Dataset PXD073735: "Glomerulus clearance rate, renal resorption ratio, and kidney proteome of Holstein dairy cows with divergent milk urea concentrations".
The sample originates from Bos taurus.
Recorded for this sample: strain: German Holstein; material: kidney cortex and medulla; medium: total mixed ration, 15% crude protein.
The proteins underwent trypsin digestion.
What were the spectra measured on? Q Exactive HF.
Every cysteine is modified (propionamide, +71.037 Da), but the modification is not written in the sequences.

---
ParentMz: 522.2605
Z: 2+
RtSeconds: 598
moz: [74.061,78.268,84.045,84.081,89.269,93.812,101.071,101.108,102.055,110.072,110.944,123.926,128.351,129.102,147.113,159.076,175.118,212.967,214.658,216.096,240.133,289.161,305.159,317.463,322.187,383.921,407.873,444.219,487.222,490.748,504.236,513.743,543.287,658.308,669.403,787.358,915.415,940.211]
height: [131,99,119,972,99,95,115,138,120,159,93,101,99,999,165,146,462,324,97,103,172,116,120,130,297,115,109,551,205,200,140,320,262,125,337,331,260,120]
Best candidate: KQEDVPGDR
Estimated probability: 99%
Modified residues: none
Theoretical neutral mass: 1042.5043 Da
Error: +2.0 ppm
Matched intensity: 46%
Bond coverage: 6 of 8
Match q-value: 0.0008
Source protein: Capping protein inhibiting regulator of actin dynamics (CRACD, F1MW73)
Protein positions: 551-559
Organism: Bos taurus
Observed mass: 1042.506 Da
Peak identities: 84.045 imm E-H2O, 84.081 imm K-NH3, 101.071 imm Q, 101.108 a1, 102.055 imm E, 175.118 y1, 240.133 b2-NH3, 444.219 y4, 513.743 parent-NH3^2+, 543.287 y5, 658.308 y6, 787.358 y7, 915.415 y8